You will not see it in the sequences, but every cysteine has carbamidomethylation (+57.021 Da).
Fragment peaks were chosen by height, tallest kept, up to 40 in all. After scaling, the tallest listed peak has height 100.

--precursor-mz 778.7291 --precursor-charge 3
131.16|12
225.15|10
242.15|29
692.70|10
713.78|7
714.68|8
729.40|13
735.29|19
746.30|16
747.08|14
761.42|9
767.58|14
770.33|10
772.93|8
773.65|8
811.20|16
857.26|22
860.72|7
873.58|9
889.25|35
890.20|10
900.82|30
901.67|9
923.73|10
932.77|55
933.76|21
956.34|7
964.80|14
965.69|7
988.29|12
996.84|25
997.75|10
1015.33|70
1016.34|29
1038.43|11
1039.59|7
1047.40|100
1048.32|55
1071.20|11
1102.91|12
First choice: IQTQSGVESIRM[Oxidation]DGTEGVAAIR
Reliability: 90%
Mods: oxidation on M12
Calculated monoisotopic mass: 2333.1645 Da
Share of listed intensity explained: 41%
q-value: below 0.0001
Protein: FUSE-binding protein 2 / KH-type splicing regulatory protein (FUBP2, A0A125YI48)
Interpreted peaks: y9 (873.58), y14++ (746.30), y15++ +E (811.20), y16++ +V (860.72), y17++ +G (889.25), y18++ +S (932.77), y19++ +Q (996.84), y20++ +T (1047.40), b2 +IQ (242.15), b7 (714.68), b2-NH3 (225.15), precursor-H2O+++ (772.93)

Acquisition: The material is from Toxoplasma gondii. Digestion enzyme: trypsin. Mass spectrometer used: Orbitrap Eclipse. Fragments were measured at unit resolution, so match them within 0.5 m/z.